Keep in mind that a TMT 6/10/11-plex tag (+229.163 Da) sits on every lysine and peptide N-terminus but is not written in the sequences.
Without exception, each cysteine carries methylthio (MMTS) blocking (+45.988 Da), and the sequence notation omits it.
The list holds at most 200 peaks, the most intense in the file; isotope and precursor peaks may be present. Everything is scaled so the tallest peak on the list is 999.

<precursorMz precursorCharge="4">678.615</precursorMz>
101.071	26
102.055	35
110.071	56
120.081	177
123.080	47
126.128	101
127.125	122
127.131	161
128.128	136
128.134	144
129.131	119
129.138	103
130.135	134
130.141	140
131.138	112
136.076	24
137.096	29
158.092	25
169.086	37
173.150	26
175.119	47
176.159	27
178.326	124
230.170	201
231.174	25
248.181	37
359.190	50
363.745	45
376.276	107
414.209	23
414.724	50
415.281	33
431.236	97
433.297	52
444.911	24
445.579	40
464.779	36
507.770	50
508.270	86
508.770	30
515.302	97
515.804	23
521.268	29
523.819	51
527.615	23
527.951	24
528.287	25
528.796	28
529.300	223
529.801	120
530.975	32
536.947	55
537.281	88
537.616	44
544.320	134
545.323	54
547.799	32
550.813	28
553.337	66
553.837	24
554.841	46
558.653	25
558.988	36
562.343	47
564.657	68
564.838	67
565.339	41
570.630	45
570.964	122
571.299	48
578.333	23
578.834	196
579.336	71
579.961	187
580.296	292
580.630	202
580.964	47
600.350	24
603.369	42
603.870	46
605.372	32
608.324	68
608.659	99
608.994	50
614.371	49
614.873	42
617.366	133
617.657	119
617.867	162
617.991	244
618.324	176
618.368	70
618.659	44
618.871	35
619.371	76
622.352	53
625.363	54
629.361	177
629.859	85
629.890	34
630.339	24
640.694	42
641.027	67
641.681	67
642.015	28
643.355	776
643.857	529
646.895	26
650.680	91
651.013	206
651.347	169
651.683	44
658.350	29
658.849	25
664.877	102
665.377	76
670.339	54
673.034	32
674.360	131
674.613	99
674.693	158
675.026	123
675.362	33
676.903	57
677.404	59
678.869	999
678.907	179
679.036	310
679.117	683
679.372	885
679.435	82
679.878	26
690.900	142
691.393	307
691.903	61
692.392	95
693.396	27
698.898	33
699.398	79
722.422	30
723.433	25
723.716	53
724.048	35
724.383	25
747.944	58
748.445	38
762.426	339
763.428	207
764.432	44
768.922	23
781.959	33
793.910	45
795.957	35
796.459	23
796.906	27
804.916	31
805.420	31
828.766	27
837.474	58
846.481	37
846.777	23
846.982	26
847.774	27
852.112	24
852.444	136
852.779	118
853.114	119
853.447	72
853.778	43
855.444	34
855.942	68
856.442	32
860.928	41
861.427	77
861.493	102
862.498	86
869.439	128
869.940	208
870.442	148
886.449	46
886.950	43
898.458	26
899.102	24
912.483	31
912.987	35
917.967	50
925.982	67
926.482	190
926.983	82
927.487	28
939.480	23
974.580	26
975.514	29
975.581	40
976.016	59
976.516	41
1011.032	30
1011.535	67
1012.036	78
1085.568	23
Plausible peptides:
  SERDEKEFEELVAFIQQR (prob. 0.99)
Modifications: only the fixed ones
Chemical formula: C114[13C]8H193N29[15N]2O38
Explained intensity: 38%
Backbone bonds with an ion: 10 of 17
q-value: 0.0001
Identified fragments: 101.071 [imm Q], 102.055 [imm E], 120.081 [imm F], 126.128 [tag reporter], 127.125 [tag reporter], 127.131 [tag reporter], 128.128 [tag reporter], 128.134 [tag reporter], 129.131 [tag reporter], 129.138 [tag reporter], 130.135 [tag reporter], 130.141 [tag reporter], 131.138 [tag reporter], 158.092 [y1-17], 175.119 [y1], 230.170 [intact tag], 231.174 [intact tag iso1], 359.190 [b4^2], 414.209 [y3-17], 431.236 [y3], 444.911 [b7^3], 536.947 [b9^3], 537.281 [b9^3 iso1], 537.616 [b9^3 iso2], 544.320 [y4], 545.323 [y4 iso1], 579.961 [b10^3], 580.296 [b10^3 iso1], 580.630 [b10^3 iso2], 580.964 [b10^3 iso3], 608.324 [y10-17^2], 617.657 [b11^3], 617.991 [b11^3 iso1], 618.324 [b11^3 iso2], 618.659 [b11^3 iso3], 650.680 [b12^3], 651.013 [b12^3 iso1], 651.347 [b12^3 iso2], 651.683 [b12^3 iso3], 658.350 [b7-17^2], 658.849 [b7-17^2 iso1], 674.360 [b13^3], 674.693 [b13^3 iso1], 675.026 [b13^3 iso2], 675.362 [b13^3 iso3], 691.393 [y5], 692.392 [y5 iso1], 693.396 [y5 iso2], 762.426 [y6], 763.428 [y6 iso1], 764.432 [y6 iso2], 804.916 [b9^2], 805.420 [b9^2 iso1], 860.928 [b10-17^2], 861.427 [b10-17^2 iso1], 861.493 [y7], 862.498 [y7 iso1], 869.439 [b10^2], 869.940 [b10^2 iso1], 870.442 [b10^2 iso2], 925.982 [b11^2], 974.580 [y8], 975.514 [b12^2], 976.016 [b12^2 iso1], 976.516 [b12^2 iso2], 1011.032 [b13^2], 1011.535 [b13^2 iso1], 1012.036 [b13^2 iso2]

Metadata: Source organism: Mus musculus. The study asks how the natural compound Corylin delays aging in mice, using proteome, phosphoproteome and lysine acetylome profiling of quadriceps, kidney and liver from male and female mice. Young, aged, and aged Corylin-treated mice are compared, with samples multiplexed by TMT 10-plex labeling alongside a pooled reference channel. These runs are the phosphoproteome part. Experimental condition: strain: C57BL/6J; material: quadriceps muscle; extract: TiO2 phosphopeptide enrichment (acetyl-lysine flow-through); sex: male; mixed groups: young, aged, aged + Corylin, pooled reference. Cleavage enzyme: trypsin. Recorded on Orbitrap Fusion Lumos.